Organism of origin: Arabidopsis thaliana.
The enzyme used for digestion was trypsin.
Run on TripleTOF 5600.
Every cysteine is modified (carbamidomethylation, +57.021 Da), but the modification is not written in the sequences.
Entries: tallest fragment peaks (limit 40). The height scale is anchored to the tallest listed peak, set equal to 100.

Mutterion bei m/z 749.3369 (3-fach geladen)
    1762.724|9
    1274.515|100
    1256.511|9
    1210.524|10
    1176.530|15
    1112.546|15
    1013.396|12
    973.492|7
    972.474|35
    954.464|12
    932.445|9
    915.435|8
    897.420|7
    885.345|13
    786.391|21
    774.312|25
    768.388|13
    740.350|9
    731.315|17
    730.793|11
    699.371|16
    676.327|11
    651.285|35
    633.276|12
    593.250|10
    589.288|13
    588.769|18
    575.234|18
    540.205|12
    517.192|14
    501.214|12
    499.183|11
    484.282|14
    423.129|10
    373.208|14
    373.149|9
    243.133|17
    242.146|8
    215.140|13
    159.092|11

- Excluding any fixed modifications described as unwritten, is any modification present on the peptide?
  Yes, record oxidation on M10 and phosphorylation on S15.

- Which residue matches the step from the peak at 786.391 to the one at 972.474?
  The distance between the peaks is 186.083, which fits the residue mass of tryptophan (W), 186.079.

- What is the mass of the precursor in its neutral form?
  Evaluating 3 × (m/z − 1.00728) gives 2244.989 Da.

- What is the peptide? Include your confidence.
  IELQSQSWPM(+15.99)QQSFS(+79.97)PEK
Certainty: near certain

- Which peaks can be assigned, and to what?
  - 1274.52: y(10)
- 972.47: b(8)
- 774.31: y(6)
- 786.39: b(7)
- 588.77: y(10)-H3PO4++
- 243.13: b(2)
- 699.37: b(6)
- 1176.53: y(10)-H3PO4
- 484.28: b(4)
- 373.21: y(3)
- 589.29: y(5)-H3PO4
- 768.39: b(7)-H2O
- 885.35: y(7)-NH3
- 215.14: a(2)
- 1013.40: y(8)-NH3
- 954.46: b(8)-H2O
- 501.21: internal-PM(+15.99)QQ
- 540.21: y(4)
- 159.09: W immonium
- 676.33: y(6)-H3PO4
- 730.79: y(11)++
- 1762.72: y(14)
- 932.45: y(8)-H3PO4
- 1256.51: y(10)-H2O

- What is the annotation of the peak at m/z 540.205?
  The signal at m/z 540.205 is annotated y(4): the last 4 residues (SPEK), charge 1+.

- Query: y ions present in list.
  y3, y4, y6, y10, y11 and y14.

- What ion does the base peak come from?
  The annotation at m/z 1274.515 is y(10), which stands for the last 10 residues (PMQQSFSPEK), charge 1+.